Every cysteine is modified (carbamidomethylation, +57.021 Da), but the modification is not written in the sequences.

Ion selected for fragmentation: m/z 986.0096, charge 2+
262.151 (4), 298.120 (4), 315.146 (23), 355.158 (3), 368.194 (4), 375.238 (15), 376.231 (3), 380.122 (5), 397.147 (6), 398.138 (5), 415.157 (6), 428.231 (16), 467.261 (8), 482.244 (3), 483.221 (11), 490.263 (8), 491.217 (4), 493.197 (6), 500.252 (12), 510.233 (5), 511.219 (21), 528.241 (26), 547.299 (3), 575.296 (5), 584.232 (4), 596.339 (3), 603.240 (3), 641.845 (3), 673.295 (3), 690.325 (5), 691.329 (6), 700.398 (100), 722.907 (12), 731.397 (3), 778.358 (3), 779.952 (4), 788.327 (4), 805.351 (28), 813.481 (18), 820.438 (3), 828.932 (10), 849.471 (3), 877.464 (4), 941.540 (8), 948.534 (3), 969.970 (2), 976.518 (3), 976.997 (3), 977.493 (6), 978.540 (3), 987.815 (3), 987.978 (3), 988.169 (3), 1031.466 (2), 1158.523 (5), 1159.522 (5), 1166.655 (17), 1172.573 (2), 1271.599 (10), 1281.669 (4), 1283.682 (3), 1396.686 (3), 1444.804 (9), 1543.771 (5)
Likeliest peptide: no confident match

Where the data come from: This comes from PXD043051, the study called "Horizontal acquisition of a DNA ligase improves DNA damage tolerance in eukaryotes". Source organism: Adineta vaga. Experimental condition: material: whole animal soluble protein extract. Proteins were proteolysed with trypsin. Note that the instrument was timsTOF Pro.